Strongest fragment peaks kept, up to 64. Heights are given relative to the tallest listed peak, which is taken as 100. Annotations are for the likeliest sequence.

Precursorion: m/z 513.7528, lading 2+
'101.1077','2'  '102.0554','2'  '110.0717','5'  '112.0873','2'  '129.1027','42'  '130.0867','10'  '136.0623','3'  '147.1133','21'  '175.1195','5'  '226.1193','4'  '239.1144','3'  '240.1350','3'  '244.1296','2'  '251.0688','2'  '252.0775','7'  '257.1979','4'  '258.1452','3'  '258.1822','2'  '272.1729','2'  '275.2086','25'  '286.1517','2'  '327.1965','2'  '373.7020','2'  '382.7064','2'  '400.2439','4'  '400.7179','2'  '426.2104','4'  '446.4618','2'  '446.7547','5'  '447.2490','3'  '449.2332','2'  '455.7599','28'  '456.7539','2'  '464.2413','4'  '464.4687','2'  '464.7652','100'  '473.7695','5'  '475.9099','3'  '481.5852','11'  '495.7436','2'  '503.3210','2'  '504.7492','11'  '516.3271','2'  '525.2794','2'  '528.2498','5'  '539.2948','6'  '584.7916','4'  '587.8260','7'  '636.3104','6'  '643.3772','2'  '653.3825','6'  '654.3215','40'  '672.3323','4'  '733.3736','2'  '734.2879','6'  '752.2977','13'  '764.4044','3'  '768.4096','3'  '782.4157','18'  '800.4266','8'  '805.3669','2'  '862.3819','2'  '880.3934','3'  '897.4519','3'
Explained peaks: no assignments
Suggested sequence: no confident match
Neutral mass: 1025.491 Da

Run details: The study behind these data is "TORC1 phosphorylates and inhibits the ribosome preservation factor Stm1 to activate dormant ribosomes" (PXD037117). Species in the dataset: Saccharomyces cerevisiae and Homo sapiens. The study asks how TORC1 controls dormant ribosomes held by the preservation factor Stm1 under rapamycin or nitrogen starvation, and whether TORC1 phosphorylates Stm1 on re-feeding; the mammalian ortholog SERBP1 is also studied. The sample: extract: phosphopeptides (Fe(III)-IMAC enrichment). Recorded on Orbitrap Fusion Lumos.